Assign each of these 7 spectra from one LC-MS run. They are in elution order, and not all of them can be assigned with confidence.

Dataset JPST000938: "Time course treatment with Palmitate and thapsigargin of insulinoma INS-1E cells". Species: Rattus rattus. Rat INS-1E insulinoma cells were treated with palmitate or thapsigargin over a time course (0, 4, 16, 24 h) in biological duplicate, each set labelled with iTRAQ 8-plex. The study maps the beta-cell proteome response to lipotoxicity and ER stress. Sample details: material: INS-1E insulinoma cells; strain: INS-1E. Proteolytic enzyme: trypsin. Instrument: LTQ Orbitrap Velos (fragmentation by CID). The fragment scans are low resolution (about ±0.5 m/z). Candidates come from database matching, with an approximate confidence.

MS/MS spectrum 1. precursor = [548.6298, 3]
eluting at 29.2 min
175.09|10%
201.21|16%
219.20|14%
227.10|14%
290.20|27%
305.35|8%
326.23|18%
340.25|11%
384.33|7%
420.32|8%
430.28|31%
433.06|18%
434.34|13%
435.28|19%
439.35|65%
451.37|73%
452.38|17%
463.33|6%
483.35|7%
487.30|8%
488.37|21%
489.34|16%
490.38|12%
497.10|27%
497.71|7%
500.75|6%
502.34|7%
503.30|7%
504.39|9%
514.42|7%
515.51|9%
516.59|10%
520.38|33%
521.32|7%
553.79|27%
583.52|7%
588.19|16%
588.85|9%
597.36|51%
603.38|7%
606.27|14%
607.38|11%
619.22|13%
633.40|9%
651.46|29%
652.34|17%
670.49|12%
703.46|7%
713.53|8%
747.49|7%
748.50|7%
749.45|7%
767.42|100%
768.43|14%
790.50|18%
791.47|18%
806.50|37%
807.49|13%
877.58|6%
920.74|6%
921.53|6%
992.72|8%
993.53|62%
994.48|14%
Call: [+304.2054]-M[+15.9949]EADPELSK[+304.2054], probability 99%
Precursor mass error: -1.3 ppm
Fragment assignments:
y1	451.37
y3	651.46
y3^2	326.23
y5	877.58
y5^2	439.35
y6	992.72
b4	767.42
b4^2	384.33
b5^2	433.06
b6	993.53
b7^2	553.79
y1-NH3	434.34
y2-H2O	520.38
y5-H2O^2	430.28
y6^2 or b6^2	497.10
b4 13C	768.43
b6 13C	994.48

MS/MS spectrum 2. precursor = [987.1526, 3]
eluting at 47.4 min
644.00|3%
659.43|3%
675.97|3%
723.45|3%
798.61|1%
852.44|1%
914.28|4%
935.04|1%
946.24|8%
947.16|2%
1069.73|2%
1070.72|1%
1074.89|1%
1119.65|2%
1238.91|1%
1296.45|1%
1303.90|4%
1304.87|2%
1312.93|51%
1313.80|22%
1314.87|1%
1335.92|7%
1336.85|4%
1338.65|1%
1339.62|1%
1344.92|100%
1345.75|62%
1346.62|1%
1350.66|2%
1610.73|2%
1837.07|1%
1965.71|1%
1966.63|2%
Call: [+304.2054]-RM[+15.9949]DEQRVDLAGSPDQEASGLPDPR, probability 90%
Precursor mass error: -1.6 ppm | Protein: G-protein-signaling modulator 1 (Gpsm1, Q9R080)
Fragment assignments:
b4	852.44
b14^2	946.24
b22^2	1344.92
b22-H2O^2	1335.92

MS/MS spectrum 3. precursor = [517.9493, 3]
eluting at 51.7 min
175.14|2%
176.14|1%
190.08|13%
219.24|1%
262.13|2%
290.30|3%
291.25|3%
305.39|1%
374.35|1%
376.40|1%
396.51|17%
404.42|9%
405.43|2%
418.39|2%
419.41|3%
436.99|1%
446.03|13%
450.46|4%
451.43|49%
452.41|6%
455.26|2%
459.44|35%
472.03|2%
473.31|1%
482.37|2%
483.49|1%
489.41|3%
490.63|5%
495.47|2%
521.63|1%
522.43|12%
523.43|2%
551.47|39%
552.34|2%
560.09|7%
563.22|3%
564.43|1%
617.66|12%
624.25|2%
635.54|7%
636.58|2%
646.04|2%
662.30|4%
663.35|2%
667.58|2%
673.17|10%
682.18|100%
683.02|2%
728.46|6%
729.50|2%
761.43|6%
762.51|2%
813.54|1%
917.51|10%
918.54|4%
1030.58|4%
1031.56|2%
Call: [+42.0106]-M[+15.9949]EDEVVRIAK[+304.2054], probability 99%
Precursor mass error: -1.3 ppm | Protein: Transcription elongation factor A protein 1 (Tcea1, Q4KLL0)
Fragment assignments:
y1	451.43
y2	522.43
y3	635.54
y4^2	396.51
y5^2	446.03
y6^2	495.47
y7^2	560.09
y8^2	617.66
y9^2	682.18
b1	190.08
b4	563.22
b5	662.30
b6	761.43
b7	917.51
b7^2	459.44
b8	1030.58
b9^2	551.47
y9-H2O^2	673.17
b7-H2O^2	450.46
a2	291.25
y1 13C	452.41
y2 13C	523.43
y3 13C	636.58
b5 13C	663.35
b6 13C	762.51
b7 13C	918.54
b8 13C	1031.56

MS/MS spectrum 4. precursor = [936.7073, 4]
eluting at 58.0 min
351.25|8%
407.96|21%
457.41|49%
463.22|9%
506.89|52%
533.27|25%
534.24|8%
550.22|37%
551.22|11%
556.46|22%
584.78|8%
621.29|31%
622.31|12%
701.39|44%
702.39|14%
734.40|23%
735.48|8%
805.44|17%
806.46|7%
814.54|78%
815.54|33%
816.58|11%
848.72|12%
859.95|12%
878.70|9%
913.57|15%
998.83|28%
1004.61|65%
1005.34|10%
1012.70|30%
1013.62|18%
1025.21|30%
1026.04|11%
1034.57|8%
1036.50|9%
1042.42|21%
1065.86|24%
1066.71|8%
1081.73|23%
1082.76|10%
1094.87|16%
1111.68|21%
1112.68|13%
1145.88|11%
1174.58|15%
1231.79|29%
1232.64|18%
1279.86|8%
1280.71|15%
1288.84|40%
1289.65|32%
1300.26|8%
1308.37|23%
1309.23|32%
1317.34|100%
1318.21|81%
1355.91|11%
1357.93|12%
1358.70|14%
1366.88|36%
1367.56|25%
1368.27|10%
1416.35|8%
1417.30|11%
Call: not identified

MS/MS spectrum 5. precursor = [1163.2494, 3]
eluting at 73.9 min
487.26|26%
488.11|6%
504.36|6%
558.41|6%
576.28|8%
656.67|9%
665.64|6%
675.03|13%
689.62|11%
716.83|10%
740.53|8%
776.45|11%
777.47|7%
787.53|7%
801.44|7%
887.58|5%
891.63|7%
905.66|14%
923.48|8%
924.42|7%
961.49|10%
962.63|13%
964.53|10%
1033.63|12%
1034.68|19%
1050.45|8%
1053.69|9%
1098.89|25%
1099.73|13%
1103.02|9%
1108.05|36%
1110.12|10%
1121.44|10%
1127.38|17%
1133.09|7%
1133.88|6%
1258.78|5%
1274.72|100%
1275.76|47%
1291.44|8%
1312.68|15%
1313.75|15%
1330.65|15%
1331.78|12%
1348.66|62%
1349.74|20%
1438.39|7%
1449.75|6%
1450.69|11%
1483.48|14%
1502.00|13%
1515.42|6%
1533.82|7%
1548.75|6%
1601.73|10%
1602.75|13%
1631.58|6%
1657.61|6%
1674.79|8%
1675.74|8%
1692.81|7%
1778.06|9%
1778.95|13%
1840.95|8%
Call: [+304.2054]-TVAISDAAQLPQDYC[+57.0215]TTPGGTLFSTTPGGTR, probability 90%
Precursor mass error: +0.6 ppm | Protein: Eukaryotic translation initiation factor 4E binding protein 2 (Eif4ebp2, A0A8I6A0I3)
Fragment assignments:
y5	487.26
y9	923.48
y14	1348.66
y14^2	675.03
y15	1449.75
b3	576.28
b6	891.63
b7	962.63
b8	1033.63
b10	1274.72
b14	1778.06
b25^2	1450.69
b30^2	1657.61
y14-H2O	1330.65
y17-H2O	1692.81
y29-H2O^2	1483.48
b3-H2O	558.41
b18-H2O^2	1110.12
b4 or y7	689.62
y8 or b5	776.45
y5 13C	488.11
b10 13C	1275.76
y14-H2O 13C	1331.78
y14 13C	1349.74
b14 13C	1778.95

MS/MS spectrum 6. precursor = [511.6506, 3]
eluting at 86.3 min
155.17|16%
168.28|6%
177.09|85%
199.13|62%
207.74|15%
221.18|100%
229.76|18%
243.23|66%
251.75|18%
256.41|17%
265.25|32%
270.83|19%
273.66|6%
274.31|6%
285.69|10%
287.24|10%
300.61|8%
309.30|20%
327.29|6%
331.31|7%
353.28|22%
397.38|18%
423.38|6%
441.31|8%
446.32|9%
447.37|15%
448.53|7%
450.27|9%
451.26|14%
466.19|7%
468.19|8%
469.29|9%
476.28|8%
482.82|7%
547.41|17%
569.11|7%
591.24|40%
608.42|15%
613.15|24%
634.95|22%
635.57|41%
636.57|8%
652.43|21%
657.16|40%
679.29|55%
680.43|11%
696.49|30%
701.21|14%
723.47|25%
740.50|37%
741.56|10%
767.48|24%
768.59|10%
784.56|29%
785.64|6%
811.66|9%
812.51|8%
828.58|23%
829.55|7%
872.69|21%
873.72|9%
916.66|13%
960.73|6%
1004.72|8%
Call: no reliable match

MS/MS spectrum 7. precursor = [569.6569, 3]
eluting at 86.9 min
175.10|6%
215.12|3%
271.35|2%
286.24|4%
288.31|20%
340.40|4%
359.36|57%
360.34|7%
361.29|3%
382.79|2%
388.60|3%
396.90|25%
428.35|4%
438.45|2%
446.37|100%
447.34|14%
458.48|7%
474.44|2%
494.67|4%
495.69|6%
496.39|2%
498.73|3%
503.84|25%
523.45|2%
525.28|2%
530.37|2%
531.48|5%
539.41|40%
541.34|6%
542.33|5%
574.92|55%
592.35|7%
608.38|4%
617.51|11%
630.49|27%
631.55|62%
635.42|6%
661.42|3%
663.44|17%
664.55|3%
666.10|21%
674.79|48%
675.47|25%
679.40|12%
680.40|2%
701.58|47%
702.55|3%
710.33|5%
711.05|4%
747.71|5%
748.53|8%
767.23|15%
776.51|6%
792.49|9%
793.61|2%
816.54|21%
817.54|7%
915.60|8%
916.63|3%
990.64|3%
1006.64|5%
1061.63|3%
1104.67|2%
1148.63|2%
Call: [+304.2054]-EETAGVVSTQLIR, probability 90%
Precursor mass error: -1.7 ppm | Protein: Rano class II histocompatibility antigen, B-1 beta chain (RT1-Bb, P29826)
Fragment assignments:
y1	175.10
y2	288.31
y5	630.49
y6^2	359.36
y7	816.54
y8	915.60
y8^2	458.48
b5	792.49
b5^2	396.90
b6^2	446.37
b7	990.64
b8^2	539.41
b12^2	767.23
b8-H2O^2	530.37
b11-H2O^2	701.58
b5 13C	793.61
y7 13C	817.54
y8 13C	916.63